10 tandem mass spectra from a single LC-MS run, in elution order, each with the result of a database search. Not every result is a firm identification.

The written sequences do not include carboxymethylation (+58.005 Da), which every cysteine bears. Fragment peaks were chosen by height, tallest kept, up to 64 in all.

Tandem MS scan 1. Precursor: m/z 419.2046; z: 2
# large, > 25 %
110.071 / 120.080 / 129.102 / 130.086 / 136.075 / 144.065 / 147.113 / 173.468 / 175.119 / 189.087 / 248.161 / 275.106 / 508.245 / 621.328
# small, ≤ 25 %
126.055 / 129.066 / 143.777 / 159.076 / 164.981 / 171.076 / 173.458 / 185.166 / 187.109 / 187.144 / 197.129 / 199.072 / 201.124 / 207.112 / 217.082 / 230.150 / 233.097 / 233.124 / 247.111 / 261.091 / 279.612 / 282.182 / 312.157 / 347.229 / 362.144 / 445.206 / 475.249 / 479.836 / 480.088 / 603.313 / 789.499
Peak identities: [(147.113, "y1"), (248.161, "y2"), (347.229, "y3"), (508.245, "y4"), (621.328, "y5"), (217.082, "b2"), (129.102, "y1-H2O"), (130.086, "y1-NH3"), (230.150, "y2-H2O"), (603.313, "y5-H2O"), (199.072, "b2-H2O"), (312.157, "b3-H2O"), (189.087, "a2")]
Best match: DTLCVTK (98%)

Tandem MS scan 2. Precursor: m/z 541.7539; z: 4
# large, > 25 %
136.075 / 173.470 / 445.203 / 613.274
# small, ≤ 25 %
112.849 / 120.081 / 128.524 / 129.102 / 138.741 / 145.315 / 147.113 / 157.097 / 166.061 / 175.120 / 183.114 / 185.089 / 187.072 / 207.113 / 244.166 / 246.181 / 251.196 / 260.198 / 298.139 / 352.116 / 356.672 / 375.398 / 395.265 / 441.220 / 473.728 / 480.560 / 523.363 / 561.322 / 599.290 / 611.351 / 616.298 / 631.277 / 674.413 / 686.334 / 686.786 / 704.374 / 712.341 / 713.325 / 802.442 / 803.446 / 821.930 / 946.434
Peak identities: [(175.120, "y1"), (441.220, "y3"), (613.274, "y5"), (712.341, "y6"), (356.672, "y6++"), (946.434, "y8"), (473.728, "y8++"), (631.277, "y11++"), (157.097, "b2"), (611.351, "b7"), (686.786, "y12-H2O++"), (129.102, "a2"), (120.081, "imm F"), (136.075, "imm Y")]
Best match: VGAKPSAYEEGESFVGDHER (90%)

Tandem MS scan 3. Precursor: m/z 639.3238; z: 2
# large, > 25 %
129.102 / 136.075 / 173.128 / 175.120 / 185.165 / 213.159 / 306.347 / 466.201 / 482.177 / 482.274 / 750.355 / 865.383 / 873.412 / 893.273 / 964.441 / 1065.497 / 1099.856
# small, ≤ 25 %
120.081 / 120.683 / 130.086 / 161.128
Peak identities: [(466.201, "y4"), (750.355, "y7"), (865.383, "y8"), (964.441, "y9"), (1065.497, "y10"), (213.159, "b2"), (129.102, "y1-H2O"), (130.086, "y1-NH3"), (185.165, "a2")]
Best match: VITVDGNICTGK (90%)

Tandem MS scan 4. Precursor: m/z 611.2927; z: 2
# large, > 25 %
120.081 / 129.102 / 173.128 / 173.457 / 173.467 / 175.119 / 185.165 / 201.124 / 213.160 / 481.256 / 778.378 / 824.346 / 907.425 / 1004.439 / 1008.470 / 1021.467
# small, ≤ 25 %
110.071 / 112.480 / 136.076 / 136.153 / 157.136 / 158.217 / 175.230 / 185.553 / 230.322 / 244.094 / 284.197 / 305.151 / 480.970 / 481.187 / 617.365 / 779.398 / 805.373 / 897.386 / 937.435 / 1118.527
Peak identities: [(175.119, "y1"), (617.365, "y5"), (778.378, "y6"), (907.425, "y7"), (1021.467, "y8"), (201.124, "b2"), (1004.439, "y8-NH3"), (173.128, "a2")]
Best match: SLNECESLLR (99%)

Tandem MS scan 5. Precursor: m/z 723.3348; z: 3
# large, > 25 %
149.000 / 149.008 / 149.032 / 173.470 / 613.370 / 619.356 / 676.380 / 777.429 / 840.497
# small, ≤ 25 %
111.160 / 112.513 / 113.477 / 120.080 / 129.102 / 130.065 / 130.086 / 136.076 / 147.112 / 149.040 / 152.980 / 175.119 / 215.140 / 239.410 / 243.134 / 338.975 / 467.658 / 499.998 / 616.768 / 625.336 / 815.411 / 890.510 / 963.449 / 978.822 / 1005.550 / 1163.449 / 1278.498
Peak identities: [(175.119, "y1"), (619.356, "y5"), (676.380, "y6"), (777.429, "y7"), (890.510, "y8"), (1005.550, "y9"), (963.449, "y17++"), (243.134, "b2"), (1163.449, "b10"), (1278.498, "b11"), (215.140, "a2"), (120.080, "imm F")]
Best match: IEEDRCSNSADITGPSFIR (90%)

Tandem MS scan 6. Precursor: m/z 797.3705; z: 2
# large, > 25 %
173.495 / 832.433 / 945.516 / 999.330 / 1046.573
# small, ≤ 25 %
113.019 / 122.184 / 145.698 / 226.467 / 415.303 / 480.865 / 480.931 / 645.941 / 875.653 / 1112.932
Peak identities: [(832.433, "y8"), (945.516, "y9"), (1046.573, "y10")]
Best match: EACWTISNITAGNR (60%)

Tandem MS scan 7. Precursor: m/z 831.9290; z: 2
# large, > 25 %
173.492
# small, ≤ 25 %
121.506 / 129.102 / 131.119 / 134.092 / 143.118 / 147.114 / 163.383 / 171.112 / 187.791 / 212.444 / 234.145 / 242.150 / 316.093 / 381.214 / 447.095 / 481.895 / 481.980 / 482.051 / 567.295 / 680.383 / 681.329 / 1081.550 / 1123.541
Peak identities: [(147.114, "y1"), (234.145, "y2"), (381.214, "y3"), (567.295, "y4"), (680.383, "y5"), (171.112, "b2"), (129.102, "y1-H2O"), (681.329, "y11-H2O++"), (143.118, "a2")]
Best match: AVLQEEQANLWFSK (90%)

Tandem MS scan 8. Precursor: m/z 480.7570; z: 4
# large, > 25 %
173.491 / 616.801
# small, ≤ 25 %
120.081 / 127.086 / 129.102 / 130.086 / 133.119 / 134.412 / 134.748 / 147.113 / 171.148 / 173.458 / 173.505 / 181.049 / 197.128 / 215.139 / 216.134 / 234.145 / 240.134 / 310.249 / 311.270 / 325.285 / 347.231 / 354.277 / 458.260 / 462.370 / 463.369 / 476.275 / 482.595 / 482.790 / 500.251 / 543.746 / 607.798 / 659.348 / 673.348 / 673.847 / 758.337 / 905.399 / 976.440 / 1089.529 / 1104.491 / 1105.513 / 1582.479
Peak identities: [(147.113, "y1"), (234.145, "y2"), (347.231, "y3"), (476.275, "y4"), (482.595, "y12+++"), (616.801, "b10++"), (673.348, "b11++"), (129.102, "y1-H2O"), (130.086, "y1-NH3"), (216.134, "y2-H2O"), (458.260, "y4-H2O"), (240.134, "b2-NH3"), (120.081, "b2-H2O++"), (607.798, "b10-H2O++"), (500.251, "int LRDD")]
Best match: KQAFEELRDDLVELSK (90%)

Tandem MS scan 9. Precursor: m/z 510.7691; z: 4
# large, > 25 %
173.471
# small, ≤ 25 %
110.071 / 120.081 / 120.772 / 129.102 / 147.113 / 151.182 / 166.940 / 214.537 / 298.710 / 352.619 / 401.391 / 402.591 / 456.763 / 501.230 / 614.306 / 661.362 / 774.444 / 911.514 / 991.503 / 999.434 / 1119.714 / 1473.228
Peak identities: [(661.362, "y6"), (774.444, "y7"), (911.514, "y8"), (501.230, "b4"), (614.306, "b5"), (110.071, "imm H")]
Best match: NKEELACALVHILQSTGR (90%)

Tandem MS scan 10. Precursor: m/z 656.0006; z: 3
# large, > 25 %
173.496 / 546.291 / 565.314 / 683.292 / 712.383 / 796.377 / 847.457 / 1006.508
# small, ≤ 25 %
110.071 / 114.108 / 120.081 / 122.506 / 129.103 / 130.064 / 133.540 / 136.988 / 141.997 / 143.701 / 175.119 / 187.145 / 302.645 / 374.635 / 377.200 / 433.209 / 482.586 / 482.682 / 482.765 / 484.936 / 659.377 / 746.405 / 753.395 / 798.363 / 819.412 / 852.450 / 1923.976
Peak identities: [(175.119, "y1"), (565.314, "y5"), (712.383, "y6"), (753.395, "b7"), (377.200, "b7++"), (852.450, "b8"), (110.071, "imm H"), (120.081, "imm F")]
Best match: HTQATTLVCQIFGGYLR (90%)
Probably mixed in: IAAEHCIPLLTSLLEER (3+), giving y3 433.209, y4 546.291, y5 659.377, y6 746.405, y7 847.457, b9 1006.508

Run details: In terms of species, the sample is from Homo sapiens. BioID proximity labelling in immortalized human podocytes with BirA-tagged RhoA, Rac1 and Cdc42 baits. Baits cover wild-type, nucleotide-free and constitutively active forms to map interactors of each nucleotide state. Recorded for this sample: material: immortalized podocytes, streptavidin pulldown. Cleavage enzyme: trypsin. Spectrometer: Orbitrap Fusion.